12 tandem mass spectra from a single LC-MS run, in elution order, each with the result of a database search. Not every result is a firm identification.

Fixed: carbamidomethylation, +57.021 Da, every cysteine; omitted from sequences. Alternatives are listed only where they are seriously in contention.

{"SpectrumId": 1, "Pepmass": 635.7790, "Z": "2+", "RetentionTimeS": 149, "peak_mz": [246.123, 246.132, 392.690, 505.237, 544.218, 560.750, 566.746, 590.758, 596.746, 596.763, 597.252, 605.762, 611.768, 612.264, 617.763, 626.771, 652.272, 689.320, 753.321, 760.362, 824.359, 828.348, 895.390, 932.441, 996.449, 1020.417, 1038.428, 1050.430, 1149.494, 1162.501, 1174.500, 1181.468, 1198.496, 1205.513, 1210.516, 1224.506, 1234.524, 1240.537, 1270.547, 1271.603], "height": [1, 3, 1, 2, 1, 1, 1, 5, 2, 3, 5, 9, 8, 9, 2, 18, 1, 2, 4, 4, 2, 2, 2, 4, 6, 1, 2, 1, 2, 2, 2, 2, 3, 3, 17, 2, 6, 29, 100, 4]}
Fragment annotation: -
Candidates: not identified

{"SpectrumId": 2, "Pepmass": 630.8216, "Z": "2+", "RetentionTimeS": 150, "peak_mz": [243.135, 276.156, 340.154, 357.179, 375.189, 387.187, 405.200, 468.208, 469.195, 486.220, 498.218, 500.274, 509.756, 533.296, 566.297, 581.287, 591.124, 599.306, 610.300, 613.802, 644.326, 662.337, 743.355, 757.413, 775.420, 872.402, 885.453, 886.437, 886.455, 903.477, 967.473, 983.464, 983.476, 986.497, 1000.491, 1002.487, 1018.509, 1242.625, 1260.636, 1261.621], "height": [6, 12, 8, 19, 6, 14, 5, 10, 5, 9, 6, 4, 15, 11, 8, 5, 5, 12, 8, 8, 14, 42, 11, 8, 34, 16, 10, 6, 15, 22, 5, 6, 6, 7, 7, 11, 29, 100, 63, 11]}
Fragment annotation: 1260.636 is p+, 662.337 is y5+, 775.420 is y6+, 1018.509 is y8+, 903.477 is y7+, 357.179 is internal-IDQ, 509.756 is y8++, 886.455 is y7-NH3+, 644.326 is y5-H2O+, 387.187 is y3-H2O+, 599.306 is b5+, 276.156 is y2+, 533.296 is y4+, 468.208 is b4-H2O+, 486.220 is b4+, 340.154 is b3-H2O+, 566.297 is y9++, 757.413 is y6-H2O+, 1000.491 is y8-H2O+, 243.135 is b2+, 581.287 is b5-H2O+, 405.200 is y3+, 469.195 is b4-NH3+, 967.473 is b8-H2O+, 500.274 is internal-IEKE
Candidates:
  EIDQIEKEEK [99%]
Protein: Gamete egress and sporozoite traversal protein (PBANKA_1312700, A0A509APL4)
Residues: 235-244
Species: Plasmodium berghei

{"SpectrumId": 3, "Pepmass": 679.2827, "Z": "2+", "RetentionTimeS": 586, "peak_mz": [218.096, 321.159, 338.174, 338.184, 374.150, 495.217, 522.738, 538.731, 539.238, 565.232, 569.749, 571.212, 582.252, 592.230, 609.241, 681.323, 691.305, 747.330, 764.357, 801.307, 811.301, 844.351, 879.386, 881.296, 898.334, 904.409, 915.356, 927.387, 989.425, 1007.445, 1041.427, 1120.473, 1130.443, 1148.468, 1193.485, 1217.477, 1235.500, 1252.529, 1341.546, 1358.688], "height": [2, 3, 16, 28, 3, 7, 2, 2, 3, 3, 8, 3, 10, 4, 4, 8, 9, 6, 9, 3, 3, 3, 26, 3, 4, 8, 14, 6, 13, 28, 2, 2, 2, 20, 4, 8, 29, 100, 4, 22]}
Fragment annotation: -
Candidates: not identified

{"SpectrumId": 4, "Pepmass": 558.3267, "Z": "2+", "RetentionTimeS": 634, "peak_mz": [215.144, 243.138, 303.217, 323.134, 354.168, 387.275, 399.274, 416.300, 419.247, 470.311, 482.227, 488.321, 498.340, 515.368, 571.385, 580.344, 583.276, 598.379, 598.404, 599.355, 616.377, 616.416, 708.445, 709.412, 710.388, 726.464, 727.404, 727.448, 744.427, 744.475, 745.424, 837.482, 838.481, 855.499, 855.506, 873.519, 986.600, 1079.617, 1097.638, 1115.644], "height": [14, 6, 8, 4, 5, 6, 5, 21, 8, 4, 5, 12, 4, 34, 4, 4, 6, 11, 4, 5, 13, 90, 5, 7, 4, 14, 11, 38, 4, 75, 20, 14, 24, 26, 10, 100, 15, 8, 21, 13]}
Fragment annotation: 873.519 is y7+, 616.416 is y5+, 744.475 is y6+, 727.448 is y6-NH3+, 515.368 is y4+, 416.300 is y3+, 986.600 is y8+, 726.464 is y6-H2O+, 1115.644 is p+, 855.506 is y7-H2O+, 303.217 is y2+, 243.138 is b2+, 583.276 is b5-H2O+, 354.168 is b3-H2O+, 399.274 is y3-NH3+, 482.227 is b4-H2O+, 470.311 is internal-TVLR, 498.340 is y4-NH3+, 598.404 is y5-H2O+
Candidates:
  ELEQTVLRK [99%]

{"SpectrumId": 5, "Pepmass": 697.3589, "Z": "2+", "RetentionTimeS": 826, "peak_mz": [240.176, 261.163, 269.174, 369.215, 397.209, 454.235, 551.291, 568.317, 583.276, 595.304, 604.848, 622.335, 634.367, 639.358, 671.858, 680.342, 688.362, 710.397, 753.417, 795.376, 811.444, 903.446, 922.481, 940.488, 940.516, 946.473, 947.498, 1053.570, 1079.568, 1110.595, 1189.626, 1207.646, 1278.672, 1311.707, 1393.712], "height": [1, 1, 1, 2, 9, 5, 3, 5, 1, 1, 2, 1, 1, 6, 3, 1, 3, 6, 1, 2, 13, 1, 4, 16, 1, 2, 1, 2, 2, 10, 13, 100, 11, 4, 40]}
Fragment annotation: -
Candidates: not identified

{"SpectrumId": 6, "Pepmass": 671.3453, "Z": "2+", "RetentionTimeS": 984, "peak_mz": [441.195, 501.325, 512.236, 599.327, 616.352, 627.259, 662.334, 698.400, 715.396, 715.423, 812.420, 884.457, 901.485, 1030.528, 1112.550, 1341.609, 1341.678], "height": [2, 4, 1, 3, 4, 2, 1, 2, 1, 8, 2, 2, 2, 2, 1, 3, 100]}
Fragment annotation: -
Candidates: no confident match

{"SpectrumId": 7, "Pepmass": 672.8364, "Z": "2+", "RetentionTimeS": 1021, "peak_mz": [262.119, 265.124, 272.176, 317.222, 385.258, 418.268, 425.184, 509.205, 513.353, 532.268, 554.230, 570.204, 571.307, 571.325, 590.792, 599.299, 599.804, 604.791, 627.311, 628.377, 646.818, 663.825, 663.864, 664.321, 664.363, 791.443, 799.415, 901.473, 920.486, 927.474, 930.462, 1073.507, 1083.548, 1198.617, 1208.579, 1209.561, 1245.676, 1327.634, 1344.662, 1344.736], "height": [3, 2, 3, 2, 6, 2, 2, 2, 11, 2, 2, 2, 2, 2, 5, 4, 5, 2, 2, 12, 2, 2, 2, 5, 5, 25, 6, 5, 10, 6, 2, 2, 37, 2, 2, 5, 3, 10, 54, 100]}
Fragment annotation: -
Candidates: none found

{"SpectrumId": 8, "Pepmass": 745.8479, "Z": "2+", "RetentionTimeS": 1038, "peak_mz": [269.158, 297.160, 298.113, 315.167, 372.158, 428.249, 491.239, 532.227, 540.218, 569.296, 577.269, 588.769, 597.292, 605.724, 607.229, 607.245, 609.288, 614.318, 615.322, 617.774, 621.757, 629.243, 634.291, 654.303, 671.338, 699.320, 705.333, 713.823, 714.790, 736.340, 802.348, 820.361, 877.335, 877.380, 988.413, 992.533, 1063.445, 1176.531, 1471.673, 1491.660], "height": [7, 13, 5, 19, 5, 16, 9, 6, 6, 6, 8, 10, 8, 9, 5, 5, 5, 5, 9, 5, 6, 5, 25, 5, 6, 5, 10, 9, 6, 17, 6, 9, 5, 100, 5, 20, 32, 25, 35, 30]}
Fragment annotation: -
Candidates: unknown

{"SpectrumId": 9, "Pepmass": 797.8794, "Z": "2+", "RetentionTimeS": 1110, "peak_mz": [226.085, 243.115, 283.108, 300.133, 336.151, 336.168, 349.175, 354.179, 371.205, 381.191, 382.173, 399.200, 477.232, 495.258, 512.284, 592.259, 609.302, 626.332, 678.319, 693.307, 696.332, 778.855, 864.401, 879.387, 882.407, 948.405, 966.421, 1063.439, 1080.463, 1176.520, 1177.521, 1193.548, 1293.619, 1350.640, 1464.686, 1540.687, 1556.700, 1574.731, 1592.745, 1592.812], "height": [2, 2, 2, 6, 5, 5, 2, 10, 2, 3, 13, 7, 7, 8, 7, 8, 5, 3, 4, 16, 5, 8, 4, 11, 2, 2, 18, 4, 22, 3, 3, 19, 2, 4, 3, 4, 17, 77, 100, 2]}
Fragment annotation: -
Candidates: unassigned

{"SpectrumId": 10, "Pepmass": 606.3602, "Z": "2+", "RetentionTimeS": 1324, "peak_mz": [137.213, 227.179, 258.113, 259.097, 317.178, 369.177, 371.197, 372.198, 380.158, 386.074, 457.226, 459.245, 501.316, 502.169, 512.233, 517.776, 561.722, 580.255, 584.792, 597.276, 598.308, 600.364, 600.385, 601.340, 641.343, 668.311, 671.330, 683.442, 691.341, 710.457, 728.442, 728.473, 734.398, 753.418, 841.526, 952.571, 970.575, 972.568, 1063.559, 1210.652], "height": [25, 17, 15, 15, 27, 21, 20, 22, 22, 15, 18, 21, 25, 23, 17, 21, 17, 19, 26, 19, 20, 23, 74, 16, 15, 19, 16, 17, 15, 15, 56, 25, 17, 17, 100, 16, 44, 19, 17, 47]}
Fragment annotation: 841.526 is y7+, 600.385 is y5+, 728.442 is y6+, 970.575 is y8+, 501.316 is y4+, 371.197 is b3+, 952.571 is y8-H2O+
Candidates:
  LQELQVNLVR [90%]

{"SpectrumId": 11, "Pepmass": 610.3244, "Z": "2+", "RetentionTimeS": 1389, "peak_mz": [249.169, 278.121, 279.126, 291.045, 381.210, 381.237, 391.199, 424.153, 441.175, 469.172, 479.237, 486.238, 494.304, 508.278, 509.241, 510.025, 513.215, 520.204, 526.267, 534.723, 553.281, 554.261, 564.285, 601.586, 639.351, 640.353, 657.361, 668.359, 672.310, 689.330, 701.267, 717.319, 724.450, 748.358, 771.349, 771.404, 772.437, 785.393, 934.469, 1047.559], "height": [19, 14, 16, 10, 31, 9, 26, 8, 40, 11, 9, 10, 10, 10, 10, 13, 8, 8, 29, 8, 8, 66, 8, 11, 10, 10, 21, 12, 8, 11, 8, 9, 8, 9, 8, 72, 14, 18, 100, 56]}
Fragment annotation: 934.469 is y7+, 771.404 is y6+, 554.261 is internal-LYNY, 1047.559 is y8+, 441.175 is internal-YNY, 381.210 is y3+, 391.199 is internal-LYN, 657.361 is y5+, 494.304 is y4+
Candidates:
  TALYNYLYAK [98%]

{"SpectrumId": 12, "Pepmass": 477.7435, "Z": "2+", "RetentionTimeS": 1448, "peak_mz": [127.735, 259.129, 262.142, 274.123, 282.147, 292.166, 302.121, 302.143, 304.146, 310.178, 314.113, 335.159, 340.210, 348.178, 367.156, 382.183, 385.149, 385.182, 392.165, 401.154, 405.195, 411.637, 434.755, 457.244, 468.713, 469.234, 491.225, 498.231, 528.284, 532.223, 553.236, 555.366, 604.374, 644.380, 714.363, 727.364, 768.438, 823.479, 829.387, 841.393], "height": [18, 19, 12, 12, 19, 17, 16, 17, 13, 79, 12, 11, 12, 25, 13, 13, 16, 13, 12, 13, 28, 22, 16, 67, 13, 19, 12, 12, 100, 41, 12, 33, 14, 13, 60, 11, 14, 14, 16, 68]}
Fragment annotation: -
Candidates: no reliable match

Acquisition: Protease used: trypsin. These spectra were measured on timsTOF Pro.